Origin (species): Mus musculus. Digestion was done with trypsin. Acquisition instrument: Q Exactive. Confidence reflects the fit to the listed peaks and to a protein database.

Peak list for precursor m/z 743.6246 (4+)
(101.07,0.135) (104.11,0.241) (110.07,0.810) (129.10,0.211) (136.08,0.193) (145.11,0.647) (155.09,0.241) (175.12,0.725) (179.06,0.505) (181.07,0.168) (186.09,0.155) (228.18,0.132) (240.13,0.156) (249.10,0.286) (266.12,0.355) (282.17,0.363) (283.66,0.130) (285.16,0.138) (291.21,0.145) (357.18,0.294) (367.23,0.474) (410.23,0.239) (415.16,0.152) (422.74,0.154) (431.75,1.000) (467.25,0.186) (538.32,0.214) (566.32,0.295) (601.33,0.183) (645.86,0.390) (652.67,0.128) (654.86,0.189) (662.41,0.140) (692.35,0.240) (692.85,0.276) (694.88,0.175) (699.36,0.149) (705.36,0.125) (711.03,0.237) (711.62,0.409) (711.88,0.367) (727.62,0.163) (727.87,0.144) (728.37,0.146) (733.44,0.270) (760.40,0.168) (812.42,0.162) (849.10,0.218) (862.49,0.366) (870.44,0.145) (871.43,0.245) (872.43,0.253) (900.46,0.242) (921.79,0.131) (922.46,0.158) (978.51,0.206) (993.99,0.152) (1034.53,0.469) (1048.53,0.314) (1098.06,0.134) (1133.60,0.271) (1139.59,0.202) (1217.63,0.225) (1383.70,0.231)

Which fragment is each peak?
m/z 175.12: y1
m/z 662.41: y4
m/z 733.44: y5
m/z 367.23: y5++
m/z 862.49: y6
m/z 431.75: y6++
m/z 1034.53: y8
m/z 1133.60: y9
m/z 1383.70: y11
m/z 692.35: y11++
m/z 978.51: y15++
m/z 652.67: y15+++
m/z 282.17: b1
m/z 410.23: b2
m/z 467.25: b3
m/z 566.32: b4
m/z 283.66: b4++
m/z 357.18: b5++
m/z 812.42: b6
m/z 422.74: y6-H2O++
m/z 728.37: b11-H2O++
m/z 538.32: a4
m/z 727.62: precursor-CH4SO++++
m/z 186.09: int QG
m/z 285.16: int QGV
m/z 101.07: imm(Q)
m/z 110.07: imm(H)
m/z 136.08: imm(Y)
m/z 145.11: cleaved tag
m/z 692.85: y11++ 13C
m/z 727.87: precursor-CH4SO++++ 13C

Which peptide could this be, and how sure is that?
  [iTRAQ4plex]-HQGVM[Oxidation]VGM[Oxidation]GQK[iTRAQ4plex]DSYVGDEAQSK[iTRAQ4plex]R (prob. 99%)

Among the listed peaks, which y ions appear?
y1, y4, y5, y6, y8, y9, y11 and y15.